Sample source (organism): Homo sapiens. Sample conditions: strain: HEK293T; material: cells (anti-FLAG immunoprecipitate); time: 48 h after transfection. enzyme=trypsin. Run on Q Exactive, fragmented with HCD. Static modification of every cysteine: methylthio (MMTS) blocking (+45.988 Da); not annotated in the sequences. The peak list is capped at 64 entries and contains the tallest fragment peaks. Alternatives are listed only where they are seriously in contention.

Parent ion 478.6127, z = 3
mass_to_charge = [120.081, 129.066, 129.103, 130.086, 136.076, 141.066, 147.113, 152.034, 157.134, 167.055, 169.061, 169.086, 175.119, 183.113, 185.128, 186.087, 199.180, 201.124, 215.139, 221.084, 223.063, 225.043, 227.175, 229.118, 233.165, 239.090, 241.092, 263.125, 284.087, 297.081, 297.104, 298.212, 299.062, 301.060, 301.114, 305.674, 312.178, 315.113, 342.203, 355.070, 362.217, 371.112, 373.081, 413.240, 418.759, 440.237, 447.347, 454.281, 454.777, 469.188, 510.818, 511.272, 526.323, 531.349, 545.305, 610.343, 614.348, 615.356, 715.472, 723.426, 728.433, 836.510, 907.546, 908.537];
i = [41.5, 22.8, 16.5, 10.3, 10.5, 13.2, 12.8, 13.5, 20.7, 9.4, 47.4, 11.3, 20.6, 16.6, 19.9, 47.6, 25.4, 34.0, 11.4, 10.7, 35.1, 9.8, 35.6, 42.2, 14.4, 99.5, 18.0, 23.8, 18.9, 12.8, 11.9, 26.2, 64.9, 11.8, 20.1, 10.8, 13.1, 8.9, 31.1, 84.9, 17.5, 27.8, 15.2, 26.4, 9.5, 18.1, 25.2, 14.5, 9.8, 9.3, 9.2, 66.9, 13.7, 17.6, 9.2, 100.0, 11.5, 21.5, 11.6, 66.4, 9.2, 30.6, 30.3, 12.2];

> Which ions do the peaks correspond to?
175.119 y1, 312.178 y2, 440.237 y3, 511.272 y4, 610.343 y5, 305.674 y5++, 723.426 y6, 362.217 y6++, 836.510 y7, 418.759 y7++, 907.546 y8, 454.281 y8++, 510.818 y9++, 186.087 b2, 301.114 b3, 169.061 b2-NH3, 284.087 b3-NH3, 298.212 internal-LLA, 342.203 internal-DLL, 413.240 internal-DLLA

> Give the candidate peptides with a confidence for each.
GQDLLALIVAQHR
Confidence in the match: secure